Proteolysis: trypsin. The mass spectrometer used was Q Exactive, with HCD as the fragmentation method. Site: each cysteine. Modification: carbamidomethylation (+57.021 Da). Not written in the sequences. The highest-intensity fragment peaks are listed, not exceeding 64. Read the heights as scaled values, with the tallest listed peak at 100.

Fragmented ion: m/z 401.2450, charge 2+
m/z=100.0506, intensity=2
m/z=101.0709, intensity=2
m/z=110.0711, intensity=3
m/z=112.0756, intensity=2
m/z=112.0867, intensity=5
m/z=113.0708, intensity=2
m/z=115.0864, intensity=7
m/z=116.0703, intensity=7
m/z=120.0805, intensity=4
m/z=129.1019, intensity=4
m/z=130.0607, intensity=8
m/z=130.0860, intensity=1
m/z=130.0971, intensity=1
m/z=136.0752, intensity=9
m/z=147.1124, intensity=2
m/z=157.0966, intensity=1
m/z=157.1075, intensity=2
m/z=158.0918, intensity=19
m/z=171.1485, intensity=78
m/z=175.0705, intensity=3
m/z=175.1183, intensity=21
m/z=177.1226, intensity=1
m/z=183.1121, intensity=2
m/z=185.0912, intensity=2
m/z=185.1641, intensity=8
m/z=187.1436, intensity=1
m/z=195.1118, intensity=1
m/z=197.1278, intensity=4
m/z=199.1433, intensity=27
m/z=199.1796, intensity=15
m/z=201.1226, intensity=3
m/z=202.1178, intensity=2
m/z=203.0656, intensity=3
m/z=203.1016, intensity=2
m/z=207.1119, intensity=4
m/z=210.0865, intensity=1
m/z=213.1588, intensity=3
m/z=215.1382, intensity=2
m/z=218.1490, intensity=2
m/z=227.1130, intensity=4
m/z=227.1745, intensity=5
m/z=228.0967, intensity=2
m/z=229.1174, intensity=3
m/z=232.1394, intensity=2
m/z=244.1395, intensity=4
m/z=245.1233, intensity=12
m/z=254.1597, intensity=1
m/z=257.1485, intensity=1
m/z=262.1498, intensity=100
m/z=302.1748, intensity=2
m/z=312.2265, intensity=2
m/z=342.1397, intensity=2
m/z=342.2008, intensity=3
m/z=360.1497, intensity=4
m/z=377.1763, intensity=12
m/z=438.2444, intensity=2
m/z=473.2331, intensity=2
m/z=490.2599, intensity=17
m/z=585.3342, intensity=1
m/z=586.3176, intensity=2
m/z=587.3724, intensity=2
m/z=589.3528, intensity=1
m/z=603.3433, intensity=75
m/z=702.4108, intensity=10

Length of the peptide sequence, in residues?
It contains 7 residues.

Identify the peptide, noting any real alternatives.
VVLLDSR - high

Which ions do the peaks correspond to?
[(112.0867, "imm R-NH3"), (157.1075, "y1-H2O"), (158.0918, "y1-NH3"), (171.1485, "a2"), (175.0705, "internal-DS-CO"), (175.1183, "y1"), (185.1641, "internal-VL-CO"), (199.1433, "b2"), (199.1796, "internal-LL-CO"), (201.1226, "internal-LD-CO"), (203.0656, "internal-DS"), (213.1588, "internal-VL"), (227.1745, "internal-LL"), (229.1174, "internal-LD"), (244.1395, "y2-H2O"), (245.1233, "y2-NH3"), (262.1498, "y2"), (302.1748, "y5++"), (312.2265, "b3"), (342.2008, "internal-LLD"), (360.1497, "y3-NH3"), (377.1763, "y3"), (473.2331, "y4-NH3"), (490.2599, "y4"), (585.3342, "y5-H2O"), (586.3176, "y5-NH3"), (603.3433, "y5"), (702.4108, "y6")]

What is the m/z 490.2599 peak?
The peak at m/z 490.2599 belongs to y4, i.e. the last 4 residues (LDSR), charge 1+.

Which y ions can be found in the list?
y1, y2, y3, y4, y5 and y6.